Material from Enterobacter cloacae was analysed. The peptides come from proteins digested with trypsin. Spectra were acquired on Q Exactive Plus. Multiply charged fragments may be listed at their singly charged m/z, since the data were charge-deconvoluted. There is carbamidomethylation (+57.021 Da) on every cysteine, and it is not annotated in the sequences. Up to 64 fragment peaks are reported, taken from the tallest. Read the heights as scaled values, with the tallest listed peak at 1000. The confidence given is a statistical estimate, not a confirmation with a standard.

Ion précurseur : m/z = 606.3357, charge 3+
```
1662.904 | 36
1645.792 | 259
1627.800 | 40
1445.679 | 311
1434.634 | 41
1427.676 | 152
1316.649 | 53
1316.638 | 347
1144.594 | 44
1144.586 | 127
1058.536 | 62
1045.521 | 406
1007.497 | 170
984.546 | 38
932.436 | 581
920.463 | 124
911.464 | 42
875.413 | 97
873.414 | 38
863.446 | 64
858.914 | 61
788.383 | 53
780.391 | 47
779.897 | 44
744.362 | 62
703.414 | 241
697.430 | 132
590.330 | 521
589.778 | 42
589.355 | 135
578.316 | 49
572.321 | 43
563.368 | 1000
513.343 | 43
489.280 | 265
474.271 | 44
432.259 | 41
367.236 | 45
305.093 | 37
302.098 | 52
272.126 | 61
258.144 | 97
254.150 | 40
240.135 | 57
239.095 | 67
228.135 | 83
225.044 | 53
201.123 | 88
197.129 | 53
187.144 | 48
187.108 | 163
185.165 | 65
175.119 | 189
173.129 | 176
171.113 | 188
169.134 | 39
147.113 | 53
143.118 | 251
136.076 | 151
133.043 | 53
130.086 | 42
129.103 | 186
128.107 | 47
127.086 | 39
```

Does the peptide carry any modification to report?
No, nothing to report.

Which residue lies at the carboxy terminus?
Arginine, R.

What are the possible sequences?
TTKPVLGISGCLTGSAVR (firm)

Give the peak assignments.
590.330 is y6 | 489.280 is y5 | 703.414 is y7 | 175.119 is y1 | 1007.497 is y10 | 697.430 is b7 | 920.463 is y9 | 258.144 is internal GIS | 863.446 is y8 | 240.135 is internal GIS-H2O | 133.043 is Imm-C(cam) | 367.236 is internal PVLG | 572.321 is y6-H2O | 432.259 is y4 | 305.093 is internal SGC

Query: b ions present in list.
b7.

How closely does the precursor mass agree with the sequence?
We calculate m/z 606.3365, so the error is -1.3 ppm.

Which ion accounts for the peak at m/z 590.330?
The peak at m/z 590.330 is the ion y6, which here means the last 6 residues (TGSAVR), charge 1+.